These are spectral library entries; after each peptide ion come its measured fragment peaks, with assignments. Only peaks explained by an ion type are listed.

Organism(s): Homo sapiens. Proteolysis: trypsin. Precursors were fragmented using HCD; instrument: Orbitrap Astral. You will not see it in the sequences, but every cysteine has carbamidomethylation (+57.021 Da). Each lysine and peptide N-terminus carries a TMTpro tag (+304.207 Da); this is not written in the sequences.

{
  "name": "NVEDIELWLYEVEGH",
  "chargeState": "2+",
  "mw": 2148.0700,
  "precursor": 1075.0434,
  "mz": [110.071, 156.076, 159.091, 213.098, 342.141, 419.257, 518.329, 733.315, 847.479, 875.480, 1004.523, 1117.610, 1416.771],
  "intensity": [51, 100, 55, 34, 28, 25, 10, 31, 12, 30, 60, 27, 14],
  "annotation": ["immonium H", "y1", "immonium W", "y2", "y3", "b1", "b2", "y6", "a5", "b5", "b6", "b7", "b9"]
}
Confidence: almost certain

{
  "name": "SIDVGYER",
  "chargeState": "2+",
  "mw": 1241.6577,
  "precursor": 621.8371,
  "mz": [112.086, 136.075, 158.093, 175.119, 287.134, 304.162, 305.215, 392.245, 524.245, 606.286, 719.430, 721.317, 738.341, 776.451, 1068.566],
  "intensity": [14, 50, 11, 100, 14, 8, 10, 23, 12, 16, 17, 9, 8, 47, 8],
  "annotation": ["immonium R-NH3", "immonium Y", "y1-NH3", "y1", "y2-NH3", "y2", "cleaved tag", "b1", "y4", "y5-NH3", "b4", "y6-NH3", "y6", "b5", "b7"]
}
Confidence: almost certain

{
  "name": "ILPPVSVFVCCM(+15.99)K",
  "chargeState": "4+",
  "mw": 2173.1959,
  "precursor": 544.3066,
  "mz": [120.080, 197.127, 219.149, 247.143, 266.149, 284.159, 305.214, 321.069, 334.176, 379.697, 390.306, 418.298, 427.713, 433.243, 451.320, 459.711, 480.283, 509.244, 531.382, 534.357, 598.357, 627.349, 694.386, 758.381, 854.415, 893.581, 918.414, 953.490],
  "intensity": [22, 4, 11, 7, 4, 6, 8, 6, 11, 8, 13, 37, 7, 3, 31, 8, 4, 4, 100, 5, 11, 5, 14, 10, 6, 4, 20, 7],
  "annotation": ["immonium F", "PV internal", "VF-CO internal", "VF internal", "PVS-H2O internal", "PVS internal", "cleaved tag", "CC internal", "SVF internal", "y3++", "a1", "b1", "y4-CH4SO++", "VSVF internal", "y1", "y4++", "PPVSV internal", "y5++", "b2", "y2-CH4SO", "y2", "PPVSVF internal", "y3-CH4SO", "y3", "y4-CH4SO", "b6-H2O", "y4", "y5-CH4SO"]
}
Confidence: almost certain